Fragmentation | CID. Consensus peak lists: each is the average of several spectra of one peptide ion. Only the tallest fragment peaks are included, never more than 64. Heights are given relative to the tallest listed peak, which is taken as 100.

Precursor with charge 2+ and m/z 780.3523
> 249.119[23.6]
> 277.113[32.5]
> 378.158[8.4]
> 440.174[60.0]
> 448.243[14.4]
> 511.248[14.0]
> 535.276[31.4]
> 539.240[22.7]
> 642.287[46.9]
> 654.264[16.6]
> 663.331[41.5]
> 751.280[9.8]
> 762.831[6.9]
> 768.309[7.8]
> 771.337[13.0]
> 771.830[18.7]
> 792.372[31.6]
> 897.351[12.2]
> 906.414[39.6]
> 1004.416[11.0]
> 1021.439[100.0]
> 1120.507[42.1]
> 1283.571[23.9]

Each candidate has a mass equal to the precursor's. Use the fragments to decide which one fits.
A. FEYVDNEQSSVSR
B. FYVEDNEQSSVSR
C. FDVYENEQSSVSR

Final answer: A, FEYVDNEQSSVSR.

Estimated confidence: confident, 99%
Fragment annotation: [(1021.439, "y9"), (440.174, "b3"), (642.287, "y11 2+"), (1120.507, "y10"), (663.331, "y6"), (906.414, "y8"), (277.113, "b2"), (792.372, "y7"), (535.276, "y5"), (1283.571, "y11"), (249.119, "a2"), (539.240, "b4"), (771.830, "prec-NH3 2+"), (654.264, "b5"), (448.243, "y4"), (511.248, "a4"), (771.337, "prec-H2O 2+"), (897.351, "b7"), (1004.416, "y9-NH3"), (751.280, "b6-NH3"), (378.158, "int(YVD)"), (768.309, "b6")]